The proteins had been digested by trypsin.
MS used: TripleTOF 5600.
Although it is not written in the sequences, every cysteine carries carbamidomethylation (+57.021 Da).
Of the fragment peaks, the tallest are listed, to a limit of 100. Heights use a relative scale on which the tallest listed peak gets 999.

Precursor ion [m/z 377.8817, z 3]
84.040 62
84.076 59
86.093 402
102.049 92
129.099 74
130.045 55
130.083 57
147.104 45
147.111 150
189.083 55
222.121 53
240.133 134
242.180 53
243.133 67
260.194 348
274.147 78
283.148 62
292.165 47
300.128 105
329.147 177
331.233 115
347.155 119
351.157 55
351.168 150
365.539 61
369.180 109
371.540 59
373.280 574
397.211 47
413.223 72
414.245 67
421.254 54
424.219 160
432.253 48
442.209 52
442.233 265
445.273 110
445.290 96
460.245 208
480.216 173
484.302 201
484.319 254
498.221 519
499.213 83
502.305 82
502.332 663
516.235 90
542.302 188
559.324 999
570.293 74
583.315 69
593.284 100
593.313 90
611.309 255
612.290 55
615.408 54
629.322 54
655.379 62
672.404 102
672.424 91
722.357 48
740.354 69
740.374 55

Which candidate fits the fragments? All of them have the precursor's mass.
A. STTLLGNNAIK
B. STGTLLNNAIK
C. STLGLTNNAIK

STGTLLNNAIK (B).

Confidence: fairly confident, 90%
Matched peaks: 147.111 y1, 260.194 y2, 331.233 y3, 445.273 y4, 559.324 y5, 672.404 y6, 189.083 b2, 347.155 b4, 460.245 b5, 542.302 y5-NH3, 655.379 y6-NH3, 329.147 b4-H2O, 442.233 b5-H2O, 300.128 NNA internal